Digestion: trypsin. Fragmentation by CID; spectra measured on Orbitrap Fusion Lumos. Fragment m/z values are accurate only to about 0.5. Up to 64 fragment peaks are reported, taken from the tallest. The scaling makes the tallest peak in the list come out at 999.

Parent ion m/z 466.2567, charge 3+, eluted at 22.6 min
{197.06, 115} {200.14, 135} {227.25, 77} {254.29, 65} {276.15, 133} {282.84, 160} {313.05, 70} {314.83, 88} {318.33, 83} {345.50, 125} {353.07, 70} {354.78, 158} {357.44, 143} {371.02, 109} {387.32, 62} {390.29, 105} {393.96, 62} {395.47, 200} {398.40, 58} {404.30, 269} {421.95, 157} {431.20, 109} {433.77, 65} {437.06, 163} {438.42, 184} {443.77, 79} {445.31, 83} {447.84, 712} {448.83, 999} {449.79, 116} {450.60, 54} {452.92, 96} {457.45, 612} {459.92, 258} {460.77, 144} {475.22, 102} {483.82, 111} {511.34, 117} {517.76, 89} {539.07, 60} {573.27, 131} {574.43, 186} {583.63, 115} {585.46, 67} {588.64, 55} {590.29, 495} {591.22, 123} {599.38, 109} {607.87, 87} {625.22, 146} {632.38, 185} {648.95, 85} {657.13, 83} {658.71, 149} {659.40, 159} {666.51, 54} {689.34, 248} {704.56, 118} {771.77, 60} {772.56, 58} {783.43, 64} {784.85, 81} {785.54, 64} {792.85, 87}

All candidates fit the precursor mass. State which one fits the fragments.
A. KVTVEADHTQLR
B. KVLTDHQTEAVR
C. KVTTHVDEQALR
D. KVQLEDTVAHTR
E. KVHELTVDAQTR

E. Compare the matched b and y ions: 3 for A, 2 for B, 3 for C, 6 for D and 9 for E.

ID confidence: very high, 99%
Interpreted peaks: y2 = 276.15 | y4 = 475.22 | y5 = 590.29 | y6 = 689.34 | y10++ = 585.46 | b6++ = 354.78 | y5-NH3 = 573.27 | a2 = 200.14 | y3 or b7++ = 404.30 | y5 M+1 = 591.22